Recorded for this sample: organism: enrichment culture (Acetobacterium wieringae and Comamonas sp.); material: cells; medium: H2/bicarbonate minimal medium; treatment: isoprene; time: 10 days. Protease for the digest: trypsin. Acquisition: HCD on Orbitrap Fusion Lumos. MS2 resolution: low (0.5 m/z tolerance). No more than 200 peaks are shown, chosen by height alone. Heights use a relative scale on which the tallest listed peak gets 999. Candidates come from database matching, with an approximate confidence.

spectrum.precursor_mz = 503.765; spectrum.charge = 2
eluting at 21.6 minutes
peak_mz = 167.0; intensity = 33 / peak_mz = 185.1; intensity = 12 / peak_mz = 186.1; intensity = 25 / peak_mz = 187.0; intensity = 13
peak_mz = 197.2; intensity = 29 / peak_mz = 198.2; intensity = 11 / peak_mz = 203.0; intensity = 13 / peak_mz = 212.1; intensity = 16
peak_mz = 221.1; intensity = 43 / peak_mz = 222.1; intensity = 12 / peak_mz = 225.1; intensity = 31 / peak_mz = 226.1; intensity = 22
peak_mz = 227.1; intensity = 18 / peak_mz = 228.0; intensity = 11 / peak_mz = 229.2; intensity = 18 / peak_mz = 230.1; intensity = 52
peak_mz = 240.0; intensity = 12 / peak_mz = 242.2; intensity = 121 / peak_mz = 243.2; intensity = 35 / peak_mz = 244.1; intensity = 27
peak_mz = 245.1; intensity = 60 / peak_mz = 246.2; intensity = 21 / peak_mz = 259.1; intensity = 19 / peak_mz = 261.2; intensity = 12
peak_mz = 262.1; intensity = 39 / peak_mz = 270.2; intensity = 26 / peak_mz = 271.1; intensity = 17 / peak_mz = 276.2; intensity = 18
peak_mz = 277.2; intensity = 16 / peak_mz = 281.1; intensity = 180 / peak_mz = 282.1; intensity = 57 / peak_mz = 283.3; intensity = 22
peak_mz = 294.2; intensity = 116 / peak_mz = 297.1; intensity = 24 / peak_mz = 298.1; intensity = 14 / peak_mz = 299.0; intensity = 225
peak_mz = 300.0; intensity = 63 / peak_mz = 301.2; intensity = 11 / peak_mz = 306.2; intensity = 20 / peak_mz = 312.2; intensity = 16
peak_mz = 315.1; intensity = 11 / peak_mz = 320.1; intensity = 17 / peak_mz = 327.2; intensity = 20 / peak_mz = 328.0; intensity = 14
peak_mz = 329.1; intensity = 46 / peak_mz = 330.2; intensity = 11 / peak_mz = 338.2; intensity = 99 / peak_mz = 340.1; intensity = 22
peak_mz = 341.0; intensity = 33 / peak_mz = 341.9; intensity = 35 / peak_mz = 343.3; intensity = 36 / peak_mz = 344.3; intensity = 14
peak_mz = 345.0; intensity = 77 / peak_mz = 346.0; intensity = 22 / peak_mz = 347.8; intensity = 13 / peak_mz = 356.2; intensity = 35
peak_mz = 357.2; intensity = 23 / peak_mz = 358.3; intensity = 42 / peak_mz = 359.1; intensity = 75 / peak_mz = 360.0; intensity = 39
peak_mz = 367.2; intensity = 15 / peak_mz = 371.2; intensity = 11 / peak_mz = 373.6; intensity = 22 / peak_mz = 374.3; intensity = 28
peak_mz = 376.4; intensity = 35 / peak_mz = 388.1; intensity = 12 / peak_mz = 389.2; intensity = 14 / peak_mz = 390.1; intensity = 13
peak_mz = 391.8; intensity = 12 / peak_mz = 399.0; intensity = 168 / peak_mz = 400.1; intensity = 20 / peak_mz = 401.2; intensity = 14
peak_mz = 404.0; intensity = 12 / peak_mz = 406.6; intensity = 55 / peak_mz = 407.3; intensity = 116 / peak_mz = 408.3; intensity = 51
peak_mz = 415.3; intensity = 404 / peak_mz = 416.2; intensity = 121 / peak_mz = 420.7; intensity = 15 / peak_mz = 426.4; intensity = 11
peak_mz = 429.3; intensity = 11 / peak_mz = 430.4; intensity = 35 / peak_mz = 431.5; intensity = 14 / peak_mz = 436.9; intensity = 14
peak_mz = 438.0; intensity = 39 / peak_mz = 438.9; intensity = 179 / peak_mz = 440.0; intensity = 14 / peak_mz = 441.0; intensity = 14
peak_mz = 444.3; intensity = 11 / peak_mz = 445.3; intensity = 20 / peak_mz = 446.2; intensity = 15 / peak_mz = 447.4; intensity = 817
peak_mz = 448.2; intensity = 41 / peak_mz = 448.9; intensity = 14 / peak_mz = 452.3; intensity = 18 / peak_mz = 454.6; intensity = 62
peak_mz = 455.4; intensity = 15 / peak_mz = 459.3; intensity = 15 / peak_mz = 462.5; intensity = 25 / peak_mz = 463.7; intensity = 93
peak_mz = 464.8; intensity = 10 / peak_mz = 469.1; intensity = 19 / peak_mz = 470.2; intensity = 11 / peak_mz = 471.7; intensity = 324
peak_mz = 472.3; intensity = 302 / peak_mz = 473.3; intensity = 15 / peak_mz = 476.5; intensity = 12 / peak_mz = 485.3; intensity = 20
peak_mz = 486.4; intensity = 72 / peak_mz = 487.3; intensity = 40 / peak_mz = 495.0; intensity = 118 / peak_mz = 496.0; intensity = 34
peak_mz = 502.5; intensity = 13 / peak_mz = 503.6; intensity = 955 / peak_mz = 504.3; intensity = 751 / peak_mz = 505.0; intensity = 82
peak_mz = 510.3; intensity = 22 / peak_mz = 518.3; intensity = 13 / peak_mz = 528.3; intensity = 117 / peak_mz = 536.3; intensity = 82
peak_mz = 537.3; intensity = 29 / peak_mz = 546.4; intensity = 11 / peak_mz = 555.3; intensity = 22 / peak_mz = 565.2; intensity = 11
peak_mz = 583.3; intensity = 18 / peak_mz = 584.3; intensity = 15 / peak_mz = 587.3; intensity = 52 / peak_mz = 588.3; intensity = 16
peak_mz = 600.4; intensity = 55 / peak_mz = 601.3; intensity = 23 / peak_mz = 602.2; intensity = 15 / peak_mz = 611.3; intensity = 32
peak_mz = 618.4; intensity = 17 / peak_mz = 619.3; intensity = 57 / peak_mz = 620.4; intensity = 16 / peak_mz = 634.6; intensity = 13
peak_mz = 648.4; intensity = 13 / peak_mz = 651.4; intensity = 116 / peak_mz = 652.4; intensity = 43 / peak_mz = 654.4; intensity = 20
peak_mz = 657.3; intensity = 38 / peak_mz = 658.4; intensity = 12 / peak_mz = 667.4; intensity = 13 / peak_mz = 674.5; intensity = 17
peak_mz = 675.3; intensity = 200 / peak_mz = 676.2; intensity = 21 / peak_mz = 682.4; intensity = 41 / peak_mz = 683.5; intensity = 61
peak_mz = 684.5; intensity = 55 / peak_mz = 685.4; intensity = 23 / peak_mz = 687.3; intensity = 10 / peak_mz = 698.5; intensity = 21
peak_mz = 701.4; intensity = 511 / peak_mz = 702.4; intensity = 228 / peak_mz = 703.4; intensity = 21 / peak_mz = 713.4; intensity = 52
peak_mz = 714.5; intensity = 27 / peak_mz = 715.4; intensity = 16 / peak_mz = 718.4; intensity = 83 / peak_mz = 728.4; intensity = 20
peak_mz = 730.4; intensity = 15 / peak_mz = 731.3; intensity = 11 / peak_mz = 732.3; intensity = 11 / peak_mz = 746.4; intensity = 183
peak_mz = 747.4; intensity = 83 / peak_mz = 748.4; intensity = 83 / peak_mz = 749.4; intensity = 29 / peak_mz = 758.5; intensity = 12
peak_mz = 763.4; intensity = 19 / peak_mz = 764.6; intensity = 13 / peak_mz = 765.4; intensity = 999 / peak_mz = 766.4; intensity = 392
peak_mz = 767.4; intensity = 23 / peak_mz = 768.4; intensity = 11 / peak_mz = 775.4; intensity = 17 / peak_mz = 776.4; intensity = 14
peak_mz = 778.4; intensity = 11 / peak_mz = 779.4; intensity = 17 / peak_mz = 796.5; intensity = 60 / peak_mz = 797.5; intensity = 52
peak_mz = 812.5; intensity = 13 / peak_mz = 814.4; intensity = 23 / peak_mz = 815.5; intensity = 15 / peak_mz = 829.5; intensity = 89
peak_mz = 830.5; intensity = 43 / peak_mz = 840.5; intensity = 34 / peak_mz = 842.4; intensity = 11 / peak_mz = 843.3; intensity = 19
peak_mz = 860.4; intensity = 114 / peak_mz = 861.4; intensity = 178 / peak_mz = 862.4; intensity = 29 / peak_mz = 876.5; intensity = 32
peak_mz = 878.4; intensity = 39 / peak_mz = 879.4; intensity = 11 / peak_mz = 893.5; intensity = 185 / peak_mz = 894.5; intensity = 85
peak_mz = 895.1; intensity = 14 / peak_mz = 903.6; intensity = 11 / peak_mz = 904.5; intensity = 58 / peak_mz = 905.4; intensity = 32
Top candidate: IKNDELM[+15.9949]K - 0.99
Monoisotopic mass: 1005.5165 Da
Matched intensity: 28%
Backbone bonds with an ion: 7 of 7
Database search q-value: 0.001
Measured neutral mass: 1005.515 Da
Order not shown by the fragments: none
Annotated peaks:
  225.1 b2-NH3+
  242.2 b2+
  294.2 y2+
  338.2 b3-H2O+
  356.2 b3+
  407.3 y3+
  447.4 y7++
  495.0 precursor-H2O++
  536.3 y4+
  537.3 y4+ M+1
  600.4 b5+
  601.3 b5+ M+1
  651.4 y5+
  652.4 y5+ M+1
  713.4 b6+
  714.5 b6+ M+1
  765.4 y6+
  766.4 y6+ M+1
  860.4 b7+
  876.5 y7-NH3+
  893.5 y7+
  894.5 y7+ M+1